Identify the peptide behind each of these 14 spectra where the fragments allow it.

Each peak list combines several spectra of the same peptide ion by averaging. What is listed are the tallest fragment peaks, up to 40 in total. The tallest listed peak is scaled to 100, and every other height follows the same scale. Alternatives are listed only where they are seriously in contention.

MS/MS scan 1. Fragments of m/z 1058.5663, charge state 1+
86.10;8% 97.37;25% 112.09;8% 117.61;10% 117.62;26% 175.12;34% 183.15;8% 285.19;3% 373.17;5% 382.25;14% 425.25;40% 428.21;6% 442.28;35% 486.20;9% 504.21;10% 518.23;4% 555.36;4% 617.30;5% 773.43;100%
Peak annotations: immonium L/I 86.10, immonium R-NH3 112.09, y1 175.12, b4 373.17, y4 442.28, b5-H2O 486.20, b5 504.21, y5 555.36, b6 617.30, y7 773.43
Proposed sequence: AVDSMIPIGR, very strong
Theoretical neutral mass: 1057.5590 Da

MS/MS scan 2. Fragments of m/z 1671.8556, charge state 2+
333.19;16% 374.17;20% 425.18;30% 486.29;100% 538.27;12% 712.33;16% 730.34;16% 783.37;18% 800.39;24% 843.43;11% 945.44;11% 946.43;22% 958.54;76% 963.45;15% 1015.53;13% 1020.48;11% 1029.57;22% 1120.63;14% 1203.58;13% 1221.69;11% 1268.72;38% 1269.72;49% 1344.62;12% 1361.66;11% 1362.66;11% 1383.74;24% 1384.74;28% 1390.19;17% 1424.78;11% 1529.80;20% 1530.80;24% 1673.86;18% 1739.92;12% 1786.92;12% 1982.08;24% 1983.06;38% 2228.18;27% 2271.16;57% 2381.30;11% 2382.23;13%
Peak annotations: y2 333.19, b7-NH3 712.33, b8-NH3 783.37, b8 800.39, b9-H2O 945.44, b9-NH3 946.43, y8 958.54, b9 963.45, b10 1020.48, y9 1029.57, b13-NH3 1344.62, b13 1361.66, b13 M+1 1362.66, y15 1529.80, y15 M+1 1530.80, y19 1982.08, y19 M+1 1983.06
Proposed sequence: ASQNTLNAYGPMLPELLGGSADLAPSNLTIWK, strong
Theoretical neutral mass: 3341.6966 Da

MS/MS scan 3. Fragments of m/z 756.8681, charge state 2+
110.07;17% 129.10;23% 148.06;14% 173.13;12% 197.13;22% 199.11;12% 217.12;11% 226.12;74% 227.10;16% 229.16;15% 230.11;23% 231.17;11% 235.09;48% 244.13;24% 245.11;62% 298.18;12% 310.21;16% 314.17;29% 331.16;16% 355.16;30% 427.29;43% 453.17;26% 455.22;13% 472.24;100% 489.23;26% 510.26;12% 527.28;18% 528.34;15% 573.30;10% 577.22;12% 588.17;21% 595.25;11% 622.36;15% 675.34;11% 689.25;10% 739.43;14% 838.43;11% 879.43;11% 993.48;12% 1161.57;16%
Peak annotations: immonium H 110.07, y1 148.06, y2 235.09, b10 879.43, b11 993.48, b13-H2O 1161.57
Proposed sequence: ATDGGAHGVINVSVSE, strong
Theoretical neutral mass: 1511.7216 Da

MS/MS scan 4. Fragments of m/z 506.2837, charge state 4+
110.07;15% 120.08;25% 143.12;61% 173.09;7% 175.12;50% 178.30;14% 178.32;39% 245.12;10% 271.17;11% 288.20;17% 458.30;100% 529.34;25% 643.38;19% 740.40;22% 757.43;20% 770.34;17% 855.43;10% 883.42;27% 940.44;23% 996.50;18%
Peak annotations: immonium H 110.07, immonium F 120.08, a2 143.12, y1 175.12, y2-NH3 271.17, y2 288.20, y4 458.30, y5 529.34, y6 643.38, y7-NH3 740.40, y7 757.43, b9 940.44
Proposed sequence: AVAEFGHIDILVNNAGLIR, strong
Theoretical neutral mass: 2021.1058 Da

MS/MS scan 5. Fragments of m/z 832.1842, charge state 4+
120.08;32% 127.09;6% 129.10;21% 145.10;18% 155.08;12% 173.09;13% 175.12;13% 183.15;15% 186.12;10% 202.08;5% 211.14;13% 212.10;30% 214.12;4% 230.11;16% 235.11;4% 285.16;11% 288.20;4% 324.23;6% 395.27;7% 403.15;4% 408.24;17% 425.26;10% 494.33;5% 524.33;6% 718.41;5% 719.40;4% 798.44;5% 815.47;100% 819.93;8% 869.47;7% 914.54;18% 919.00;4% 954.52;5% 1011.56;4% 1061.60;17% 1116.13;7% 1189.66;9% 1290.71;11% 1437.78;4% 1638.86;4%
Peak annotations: immonium F 120.08, a2 145.10, b2-H2O 155.08, b2 173.09, y1 175.12, int. PI-CO 183.15, int. GK 186.12, int. NS 202.08, int. PI 211.14, b3-H2O 212.10, int. VN 214.12, b3 230.11, int. SF 235.11, y2 288.20, int. PII 324.23, int. PIIA 395.27, int. TDAD 403.15, y7++ 408.24, y3 425.26, int. PIIAV 494.33, y4 524.33, y6 718.41, y12++ 719.40, y7-NH3 798.44, y7 815.47, y14++ 819.93, y15++ 869.47, y8 914.54, y16++ 919.00, y17++ 954.52, y9 1061.60, y20++ 1116.13, y10 1189.66, y11 1290.71, y12 1437.78, y14 1638.86
Proposed sequence: ATGMTDADFGKPIIAVVNSFTQFVPGHVHLR, very strong
Theoretical neutral mass: 3324.7078 Da

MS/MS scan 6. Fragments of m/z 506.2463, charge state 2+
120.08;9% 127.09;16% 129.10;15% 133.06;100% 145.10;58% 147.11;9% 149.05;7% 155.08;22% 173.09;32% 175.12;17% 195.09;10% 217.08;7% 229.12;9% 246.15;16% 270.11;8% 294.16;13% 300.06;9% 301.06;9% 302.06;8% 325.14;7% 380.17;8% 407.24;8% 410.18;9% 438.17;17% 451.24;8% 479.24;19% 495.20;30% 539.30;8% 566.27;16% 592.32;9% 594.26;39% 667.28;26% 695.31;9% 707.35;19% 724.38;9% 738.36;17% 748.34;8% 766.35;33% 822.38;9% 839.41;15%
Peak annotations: y1 133.06, a2 145.10, b2-H2O 155.08, b2 173.09, int. HG 195.09, int. TD 217.08, y2-NH3 229.12, y2 246.15, b3-H2O 270.11, int. HGV 294.16, b8-H2O++ 325.14, int. HGVI 407.24, y5 539.30, b8 667.28, y8-NH3 707.35, y8 724.38, a9 738.36, b9-H2O 748.34, b9 766.35, y9-NH3 822.38, y9 839.41
Proposed sequence: ATDGGAHGVIN, very strong
Theoretical neutral mass: 1010.4781 Da

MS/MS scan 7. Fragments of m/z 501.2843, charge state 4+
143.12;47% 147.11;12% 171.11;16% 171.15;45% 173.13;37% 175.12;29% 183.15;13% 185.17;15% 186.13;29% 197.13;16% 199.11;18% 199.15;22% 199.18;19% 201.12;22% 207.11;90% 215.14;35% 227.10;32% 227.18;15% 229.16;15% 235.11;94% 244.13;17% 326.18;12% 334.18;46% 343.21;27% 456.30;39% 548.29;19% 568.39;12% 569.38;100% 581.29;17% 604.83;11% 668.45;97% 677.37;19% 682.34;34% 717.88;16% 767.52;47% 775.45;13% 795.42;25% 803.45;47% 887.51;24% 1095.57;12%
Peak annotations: a2 143.12, b2 171.11, y1 175.12, y10++ 548.29, b6 568.39, y5 581.29, y11++ 604.83, y6 682.34, y13++ 717.88, y7 795.42, y10 1095.57
Proposed sequence: AVGKVLPELN[Deamidated]GKLTGMAFR, strong
Theoretical neutral mass: 2001.1081 Da

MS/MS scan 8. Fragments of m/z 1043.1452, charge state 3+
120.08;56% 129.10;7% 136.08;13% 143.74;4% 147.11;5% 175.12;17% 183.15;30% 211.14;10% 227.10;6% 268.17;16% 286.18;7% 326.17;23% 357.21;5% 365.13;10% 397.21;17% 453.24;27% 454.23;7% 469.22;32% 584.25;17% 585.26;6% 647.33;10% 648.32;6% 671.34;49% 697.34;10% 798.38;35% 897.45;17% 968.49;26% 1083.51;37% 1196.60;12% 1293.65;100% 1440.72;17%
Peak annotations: immonium F 120.08, immonium Y 136.08, y1 175.12, int. PI-CO 183.15, int. PI 211.14, int. PE 227.10, b3-H2O 268.17, b3 286.18, int. PID 326.17, b4 357.21, int. C[Carbamidomethyl]GF 365.13, int. PIDA 397.21, b5-NH3 454.23, y3 469.22, y4 584.25, y4 M+1 585.26, y11++ 647.33, y5 697.34, y6 798.38, y7 897.45, y8 968.49, y9 1083.51, y10 1196.60, y11 1293.65, y12 1440.72
Proposed sequence: ATIANM[Oxidation]SPEYGATC[Carbamidomethyl]GFFPIDAVTLDYMR, strong
Theoretical neutral mass: 3126.4137 Da

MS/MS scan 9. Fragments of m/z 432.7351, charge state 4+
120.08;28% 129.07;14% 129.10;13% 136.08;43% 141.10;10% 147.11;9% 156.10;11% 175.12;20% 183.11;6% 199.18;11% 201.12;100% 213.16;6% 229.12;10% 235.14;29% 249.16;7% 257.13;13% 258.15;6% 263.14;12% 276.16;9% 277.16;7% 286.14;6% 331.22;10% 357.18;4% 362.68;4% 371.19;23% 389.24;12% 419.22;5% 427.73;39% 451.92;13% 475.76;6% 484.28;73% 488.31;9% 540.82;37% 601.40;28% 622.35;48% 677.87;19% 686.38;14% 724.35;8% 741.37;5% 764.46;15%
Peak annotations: int. GA 129.07, immonium Y 136.08, y1 175.12, a2 201.12, b2 229.12, int. YI-CO 249.16, int. GAQ 257.13, a3 258.15, int. YI 277.16, b3 286.14, y2 331.22, b4 357.18, y6-NH3++ 362.68, y6++ 371.19, y7-NH3++ 419.22, y7++ 427.73, y8-NH3++ 475.76, y8++ 484.28, y9++ 540.82, y10++ 622.35, y11-NH3++ 677.87, y11++ 686.38, y6-NH3 724.35, y6 741.37
Proposed sequence: DIGAQYIIIGHSERR, very strong
Theoretical neutral mass: 1726.9115 Da

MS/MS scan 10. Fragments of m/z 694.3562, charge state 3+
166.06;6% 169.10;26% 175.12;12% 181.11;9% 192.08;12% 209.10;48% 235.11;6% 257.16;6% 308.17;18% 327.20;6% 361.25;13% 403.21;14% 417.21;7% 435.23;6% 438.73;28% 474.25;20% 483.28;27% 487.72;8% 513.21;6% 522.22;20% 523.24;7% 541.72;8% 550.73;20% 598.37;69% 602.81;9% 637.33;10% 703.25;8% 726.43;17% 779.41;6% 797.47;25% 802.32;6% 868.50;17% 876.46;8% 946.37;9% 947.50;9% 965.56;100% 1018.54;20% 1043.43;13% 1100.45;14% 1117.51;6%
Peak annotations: b2 169.10, y1 175.12, int. ALAA 327.20, b9-H3PO4++ 403.21, b10-H3PO4++ 438.73, b11-H3PO4++ 474.25, y10++ 483.28, b10++ 487.72, b11++ 523.24, y6 598.37, b7-H3PO4 637.33, y7 726.43, y8 797.47, y9 868.50, b10-H3PO4 876.46, b11-H3PO4 947.50, y10 965.56, b12-H3PO4 1018.54
Proposed sequence: APAKES[Phospho]APAAAAPAAQPALAAR, very strong
Theoretical neutral mass: 2080.0467 Da

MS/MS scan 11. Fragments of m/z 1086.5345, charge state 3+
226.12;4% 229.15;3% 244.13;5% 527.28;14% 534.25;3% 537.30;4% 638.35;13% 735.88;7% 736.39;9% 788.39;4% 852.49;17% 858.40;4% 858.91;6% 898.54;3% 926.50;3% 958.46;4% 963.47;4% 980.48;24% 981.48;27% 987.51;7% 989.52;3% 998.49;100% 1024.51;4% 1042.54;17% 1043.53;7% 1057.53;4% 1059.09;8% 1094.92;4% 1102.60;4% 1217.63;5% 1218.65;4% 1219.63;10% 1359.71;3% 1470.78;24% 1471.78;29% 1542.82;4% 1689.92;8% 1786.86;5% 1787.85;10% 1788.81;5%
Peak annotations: y4 534.25, y13++ 735.88, y13++ M+1 736.39, b16++ 858.91, b9 958.46, y8 989.52, y19++ 1043.53, b10 1057.53, y9 1102.60, y10 1217.63, y13 1470.78, y13 M+1 1471.78, b17 1787.85
Proposed sequence: DLRNVSTGDVN[Deamidated]VEMNAAPGVDLTQLLNNMR, weak; alternatively DLRNVSTGDVNVEMN[Deamidated]AAPGVDLTQLLNNMR, weak

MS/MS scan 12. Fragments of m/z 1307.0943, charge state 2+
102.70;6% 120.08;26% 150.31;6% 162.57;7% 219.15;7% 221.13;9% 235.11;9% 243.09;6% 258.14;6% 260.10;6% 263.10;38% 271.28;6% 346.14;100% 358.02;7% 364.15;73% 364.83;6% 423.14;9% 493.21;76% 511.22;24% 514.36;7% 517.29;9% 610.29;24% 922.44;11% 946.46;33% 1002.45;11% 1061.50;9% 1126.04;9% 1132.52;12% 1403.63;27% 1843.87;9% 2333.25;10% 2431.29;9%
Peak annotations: immonium F 120.08, a2 235.11, y2-NH3 258.14, int. VC[Carbamidomethyl] 260.10, b2 263.10, b3-H2O 346.14, b3 364.15, b4-H2O 493.21, b4 511.22, y4 517.29, b5 610.29, y16++ 922.44, y7 946.46, y17++ 1002.45, y8 1061.50, y9 1132.52, y12 1403.63, y16 1843.87
Proposed sequence: DFTFVC[Carbamidomethyl]PTELGDVADHYEELQK, strong
Theoretical neutral mass: 2612.1741 Da

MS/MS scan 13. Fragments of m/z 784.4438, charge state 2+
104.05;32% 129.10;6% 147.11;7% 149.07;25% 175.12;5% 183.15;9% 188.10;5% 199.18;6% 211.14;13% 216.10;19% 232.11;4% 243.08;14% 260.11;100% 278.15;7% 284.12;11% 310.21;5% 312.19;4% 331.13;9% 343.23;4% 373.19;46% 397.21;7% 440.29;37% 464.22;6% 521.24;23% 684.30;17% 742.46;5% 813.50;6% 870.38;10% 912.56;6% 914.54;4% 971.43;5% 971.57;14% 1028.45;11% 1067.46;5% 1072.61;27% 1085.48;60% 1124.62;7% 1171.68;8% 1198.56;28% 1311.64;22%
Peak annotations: y1 175.12, b3 284.12, b4 397.21, y10 914.54, y11 971.57, y12 1072.61, y13 1171.68
Proposed sequence: DAPLVTGGSGLAIGLAR, strong
Theoretical neutral mass: 1566.8730 Da

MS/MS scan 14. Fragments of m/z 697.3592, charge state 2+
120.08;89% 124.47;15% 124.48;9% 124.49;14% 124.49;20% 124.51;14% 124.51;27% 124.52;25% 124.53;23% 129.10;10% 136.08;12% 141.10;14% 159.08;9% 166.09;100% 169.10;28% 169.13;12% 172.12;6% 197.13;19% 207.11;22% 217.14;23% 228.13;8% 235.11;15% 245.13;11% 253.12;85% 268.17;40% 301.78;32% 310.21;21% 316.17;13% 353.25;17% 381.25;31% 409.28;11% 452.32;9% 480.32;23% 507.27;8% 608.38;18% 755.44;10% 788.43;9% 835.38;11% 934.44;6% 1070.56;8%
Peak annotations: immonium F 120.08, a2 141.10, int. AS 159.08, y1 166.09, b2 169.10, int. PV-CO 169.13, int. PV 197.13, int. VQ 228.13, y2-H2O 235.11, y2 253.12, b3 268.17, int. PVI 310.21, a4 353.25, b4 381.25, int. PVIV 409.28, a5 452.32, b5 480.32, b6 608.38, b7 755.44, b11 1070.56
Proposed sequence: APVIVQFSNGGASF, very strong
Theoretical neutral mass: 1392.7038 Da

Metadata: This one is from Escherichia coli. Fragmentation used: HCD.